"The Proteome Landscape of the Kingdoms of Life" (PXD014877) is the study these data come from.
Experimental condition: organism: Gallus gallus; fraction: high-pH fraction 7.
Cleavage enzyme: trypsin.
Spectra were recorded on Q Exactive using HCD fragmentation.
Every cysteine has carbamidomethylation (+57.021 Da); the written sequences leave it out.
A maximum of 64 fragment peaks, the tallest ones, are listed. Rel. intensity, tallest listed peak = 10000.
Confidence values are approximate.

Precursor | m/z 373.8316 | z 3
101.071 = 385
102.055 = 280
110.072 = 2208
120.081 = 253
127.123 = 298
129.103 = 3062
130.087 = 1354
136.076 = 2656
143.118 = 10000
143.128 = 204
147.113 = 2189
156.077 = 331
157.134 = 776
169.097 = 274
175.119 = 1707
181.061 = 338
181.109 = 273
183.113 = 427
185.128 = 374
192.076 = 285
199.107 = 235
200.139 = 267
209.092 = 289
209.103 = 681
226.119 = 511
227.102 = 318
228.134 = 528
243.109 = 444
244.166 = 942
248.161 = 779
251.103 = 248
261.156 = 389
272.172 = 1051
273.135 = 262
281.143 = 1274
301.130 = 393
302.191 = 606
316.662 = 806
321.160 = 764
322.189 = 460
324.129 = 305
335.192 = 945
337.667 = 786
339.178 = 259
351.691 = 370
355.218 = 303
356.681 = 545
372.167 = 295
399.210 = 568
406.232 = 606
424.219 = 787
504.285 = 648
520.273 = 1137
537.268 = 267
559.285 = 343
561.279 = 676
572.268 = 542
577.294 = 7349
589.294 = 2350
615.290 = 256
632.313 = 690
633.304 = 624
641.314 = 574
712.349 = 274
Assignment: EDYAGGQSHR
Match confidence: weak, 40%
Next best: n/a
Measured neutral mass: 1118.473 Da
Explained peaks: 136.076 Y immonium | 110.072 H immonium | 175.119 y1 | 321.160 y6²⁺ | 641.314 y6 | 399.210 y3 | 356.681 y7²⁺ | 101.071 Q immonium | 102.055 a1 | 712.349 y7